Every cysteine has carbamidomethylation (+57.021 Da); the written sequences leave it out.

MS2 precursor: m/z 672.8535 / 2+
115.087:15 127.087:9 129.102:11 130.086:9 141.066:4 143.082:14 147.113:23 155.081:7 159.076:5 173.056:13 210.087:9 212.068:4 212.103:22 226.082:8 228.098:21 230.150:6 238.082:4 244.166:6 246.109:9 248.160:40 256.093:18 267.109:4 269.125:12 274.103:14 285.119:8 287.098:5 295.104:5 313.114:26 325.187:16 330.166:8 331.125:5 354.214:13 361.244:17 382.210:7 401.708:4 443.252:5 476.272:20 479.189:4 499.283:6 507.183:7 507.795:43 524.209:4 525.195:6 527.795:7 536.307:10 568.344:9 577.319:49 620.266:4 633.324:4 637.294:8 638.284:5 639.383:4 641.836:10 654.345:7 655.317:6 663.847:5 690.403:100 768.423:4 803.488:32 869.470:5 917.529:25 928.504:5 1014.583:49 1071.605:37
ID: DGTGPNILTDITK, 99%
Modified residues: none
Calculated monoisotopic mass: 1343.6933 Da
Precursor error: -0.6 ppm
Explained intensity: 79%
Backbone bonds with an ion: 11 of 12
From protein: Elongation factor 2 (EEF2, P13639)
Location: 655-667
Neutral mass: 1343.692 Da
Residues whose order the peaks leave open: D1-G2
Ions assigned: 127.087 int(GP-CO) | 129.102 y1-H2O | 130.086 y1-NH3 | 141.066 int(GT-H2O) | 147.113 y1 | 155.081 int(GP) | 159.076 int(GT) | 173.056 b2 | 212.103 int(PN) | 230.150 y2-H2O | 246.109 a3 | 248.160 y2 | 256.093 b3-H2O | 269.125 int(GPN) | 274.103 b3 | 313.114 b4-H2O | 325.187 int(PNI) | 330.166 int(LTD) | 331.125 b4 | 361.244 y3 | 382.210 int(GPNI) | 443.252 int(ILTD) | 476.272 y4 | 499.283 y9-NH3(2+) | 507.795 y9(2+) | 524.209 b6-H2O | 525.195 b6-NH3 | 527.795 y10-NH3(2+) | 536.307 y10(2+) | 577.319 y5 | 637.294 b7-H2O | 638.284 b7-NH3 | 654.345 int(PNILTD) | 663.847 precursor-H2O(2+) | 690.403 y6 | 803.488 y7 | 917.529 y8 | 1014.583 y9 | 1071.605 y10

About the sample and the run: Organism: Homo sapiens. The sample: run type: fraction series; strain: Hep3B; material: cells; health: hepatocellular carcinoma; method: Q Exactive, data-dependent LC-MS/MS; fraction: fraction 3. Fragmented using HCD.